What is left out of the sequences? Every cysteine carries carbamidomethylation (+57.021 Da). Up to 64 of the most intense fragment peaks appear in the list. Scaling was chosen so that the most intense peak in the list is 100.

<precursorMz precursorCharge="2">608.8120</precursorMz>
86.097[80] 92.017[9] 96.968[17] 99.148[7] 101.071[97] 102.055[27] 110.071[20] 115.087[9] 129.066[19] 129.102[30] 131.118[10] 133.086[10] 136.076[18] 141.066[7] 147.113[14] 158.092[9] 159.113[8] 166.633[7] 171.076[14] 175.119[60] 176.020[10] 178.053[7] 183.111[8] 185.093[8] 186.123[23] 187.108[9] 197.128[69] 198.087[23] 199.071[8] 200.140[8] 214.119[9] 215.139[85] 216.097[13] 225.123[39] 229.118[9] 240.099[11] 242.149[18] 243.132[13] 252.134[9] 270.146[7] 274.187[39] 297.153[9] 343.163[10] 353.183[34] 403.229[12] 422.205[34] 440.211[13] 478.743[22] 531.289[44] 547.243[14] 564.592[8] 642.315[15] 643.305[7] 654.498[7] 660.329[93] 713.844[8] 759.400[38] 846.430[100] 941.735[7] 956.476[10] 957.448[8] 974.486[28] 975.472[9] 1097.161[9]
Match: ELQSVEQEVR
Match confidence: firm, 99%
Mods: none; Precursor error: -0.1 ppm; Bond coverage: 8 of 9; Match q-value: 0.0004; Taxon: Mus musculus; Stretches of unproven order: E1-L2
Labelled peaks: 86.097 [immonium L/I] | 101.071 [immonium Q] | 102.055 [a1] | 158.092 [y1-NH3] | 159.113 [internal SV-CO] | 175.119 [y1] | 187.108 [internal SV] | 198.087 [internal QS-H2O] | 215.139 [a2] | 216.097 [internal QS] | 225.123 [b2-H2O] | 229.118 [internal VE] | 242.149 [internal LQ] | 243.132 [b2] | 274.187 [y2] | 353.183 [b3-H2O] | 403.229 [y3] | 440.211 [b4-H2O] | 478.743 [y8-H2O^2+] | 531.289 [y4] | 642.315 [y5-H2O] | 643.305 [y5-NH3] | 660.329 [y5] | 759.400 [y6] | 846.430 [y7] | 956.476 [y8-H2O] | 974.486 [y8]

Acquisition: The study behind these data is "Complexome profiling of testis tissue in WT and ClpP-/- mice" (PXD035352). The biological material was derived from Mus musculus. Sample conditions: run type: fraction series; material: testis mitochondria; genotype: ClpP knockout; extract: digitonin-solubilised mitochondrial complexes, blue native gel slice. The enzyme used for digestion was trypsin. Setup: Q Exactive, HCD.